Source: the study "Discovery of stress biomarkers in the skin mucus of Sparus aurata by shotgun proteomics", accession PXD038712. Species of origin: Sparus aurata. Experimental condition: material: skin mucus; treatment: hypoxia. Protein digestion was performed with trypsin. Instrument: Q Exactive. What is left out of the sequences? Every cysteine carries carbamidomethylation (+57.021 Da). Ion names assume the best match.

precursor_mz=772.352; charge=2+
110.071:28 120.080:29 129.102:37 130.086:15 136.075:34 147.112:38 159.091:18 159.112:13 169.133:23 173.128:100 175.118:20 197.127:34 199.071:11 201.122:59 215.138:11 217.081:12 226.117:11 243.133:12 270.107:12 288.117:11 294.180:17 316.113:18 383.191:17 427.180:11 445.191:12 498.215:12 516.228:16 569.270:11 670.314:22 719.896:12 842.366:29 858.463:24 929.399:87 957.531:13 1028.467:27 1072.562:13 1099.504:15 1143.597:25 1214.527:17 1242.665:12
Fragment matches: y(1) (147.112) | y(2) (294.180) | y(5) (569.270) | y(6) (670.314) | y(8) (842.366) | y(9) (929.399) | y(10) (1028.467) | y(11) (1099.504) | y(12) (1214.527) | b(2) (201.122) | b(4) (445.191) | b(5) (516.228) | y(1)-H2O (129.102) | y(1)-NH3 (130.086) | b(4)-H2O (427.180) | b(5)-H2O (498.215) | a(2) (173.128) | int DT-H2O (199.071) | int LE-CO (215.138) | int DT (217.081) | int LE (243.133) | int EDA (316.113) | imm. F (120.080)
Top hit: SLEDAVSGDTSGMFK [99%]
Formula: C64H102N16O26S
Calculated mass: 1542.6872 Da
Intensity explained: 66%
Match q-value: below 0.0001
Source protein: Annexin (ANXA4, A0A671WMU2)
Location: 157-171
Protein's organism: Sparus aurata
Stretches of unproven order: S1-L2, G8-D9, S11-M13